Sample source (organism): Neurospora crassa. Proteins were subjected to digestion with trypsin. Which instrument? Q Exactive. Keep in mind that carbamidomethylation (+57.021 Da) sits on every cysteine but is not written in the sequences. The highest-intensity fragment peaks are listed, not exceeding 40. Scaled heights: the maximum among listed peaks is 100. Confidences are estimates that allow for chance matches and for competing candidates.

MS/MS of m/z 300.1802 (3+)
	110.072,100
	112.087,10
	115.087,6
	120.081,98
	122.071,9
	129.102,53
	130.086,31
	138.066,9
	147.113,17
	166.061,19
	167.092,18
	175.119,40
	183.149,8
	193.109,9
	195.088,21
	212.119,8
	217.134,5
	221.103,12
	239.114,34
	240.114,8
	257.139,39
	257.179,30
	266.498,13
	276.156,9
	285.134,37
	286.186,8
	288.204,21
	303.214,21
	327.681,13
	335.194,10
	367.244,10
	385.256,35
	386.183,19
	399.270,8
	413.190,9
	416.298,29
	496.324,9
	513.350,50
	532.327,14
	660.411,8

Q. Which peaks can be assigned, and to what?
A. 147.113 (y1 +K); 303.214 (y2 +R); 416.298 (y3 +L); 513.350 (y4 +P); 257.179 (y4++); 266.498 (y6+++ +HF); 239.114 (b2 +TH); 386.183 (b3 +F); 129.102 (y1-H2O); 130.086 (y1-NH3); 286.186 (y2-NH3); 399.270 (y3-NH3); 496.324 (y4-NH3); 221.103 (b2-H2O); 257.139 (int HF-CO); 285.134 (int HF); 367.244 (int PLR); 110.072 (imm(H)); 112.087 (imm(R-NH3)); 120.081 (imm(F))

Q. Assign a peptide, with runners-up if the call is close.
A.
1. THFPLRK (high)